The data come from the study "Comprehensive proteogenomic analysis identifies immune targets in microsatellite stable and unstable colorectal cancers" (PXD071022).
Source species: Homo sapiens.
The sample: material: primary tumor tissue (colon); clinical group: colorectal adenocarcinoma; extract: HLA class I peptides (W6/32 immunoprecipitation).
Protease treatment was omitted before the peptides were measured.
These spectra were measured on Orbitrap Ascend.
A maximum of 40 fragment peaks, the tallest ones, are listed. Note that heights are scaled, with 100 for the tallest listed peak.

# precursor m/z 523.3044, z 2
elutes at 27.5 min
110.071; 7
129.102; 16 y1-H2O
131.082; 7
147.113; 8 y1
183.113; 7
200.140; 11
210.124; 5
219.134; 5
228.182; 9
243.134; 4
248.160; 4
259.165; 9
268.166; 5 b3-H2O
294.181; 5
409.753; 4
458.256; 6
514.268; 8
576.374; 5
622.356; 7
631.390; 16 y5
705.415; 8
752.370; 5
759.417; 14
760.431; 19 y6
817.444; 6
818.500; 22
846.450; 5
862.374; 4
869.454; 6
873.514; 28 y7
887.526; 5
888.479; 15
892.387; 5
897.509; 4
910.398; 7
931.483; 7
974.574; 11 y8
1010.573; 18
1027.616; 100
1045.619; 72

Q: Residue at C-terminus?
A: Lysine, symbol K.

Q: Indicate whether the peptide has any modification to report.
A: Negative.

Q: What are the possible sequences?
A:
- ATLESIQRK - firm

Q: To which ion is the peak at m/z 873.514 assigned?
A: That peak, m/z 873.514, is y7: the last 7 residues (LESIQRK), charge 1+.

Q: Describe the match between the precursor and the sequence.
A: The deviation from the calculated m/z of 523.3037 is +1.4 ppm.

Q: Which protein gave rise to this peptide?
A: Protein FAM13A (FAM13A, O94988), residues 771 to 779.